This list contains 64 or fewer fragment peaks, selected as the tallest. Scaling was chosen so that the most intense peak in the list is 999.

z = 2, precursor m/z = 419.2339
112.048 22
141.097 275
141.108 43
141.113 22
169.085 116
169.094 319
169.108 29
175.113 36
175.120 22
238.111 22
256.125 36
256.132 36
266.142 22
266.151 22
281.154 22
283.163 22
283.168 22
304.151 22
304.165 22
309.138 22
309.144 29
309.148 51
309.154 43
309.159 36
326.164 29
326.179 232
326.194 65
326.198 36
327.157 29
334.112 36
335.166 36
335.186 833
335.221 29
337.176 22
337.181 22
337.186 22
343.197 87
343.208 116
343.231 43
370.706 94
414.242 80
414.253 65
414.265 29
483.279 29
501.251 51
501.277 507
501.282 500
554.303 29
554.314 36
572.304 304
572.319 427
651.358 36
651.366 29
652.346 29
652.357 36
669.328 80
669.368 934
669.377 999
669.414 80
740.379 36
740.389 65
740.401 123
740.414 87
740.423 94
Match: PAPASAPAR (confidence 99%)
Modifications: none; Elemental formula: C36H60N12O11; Calculated mass: 836.4505 Da; Mass error: +3.3 ppm; Explained intensity: 45%; Bond coverage: 7 of 8; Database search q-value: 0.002; Protein match: EF-hand domain-containing protein (CHLRE_06g283634v5, A0A2K3DPT9); Location: 931-939
Assignments:
175.12 → y1
266.15 → b3
326.18 → y3-NH3
335.19 → y7++
337.19 → b4
343.21 → y3
370.71 → y8++
414.24 → y4
501.28 → y5
554.30 → y6-H2O
572.32 → y6
651.36 → y7-H2O
652.35 → y7-NH3
669.37 → y7
740.40 → y8

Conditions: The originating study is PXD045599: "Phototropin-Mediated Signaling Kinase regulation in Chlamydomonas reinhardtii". Source species: Chlamydomonas reinhardtii. The proteins were cleaved with trypsin. Spectrometer: TripleTOF 5600.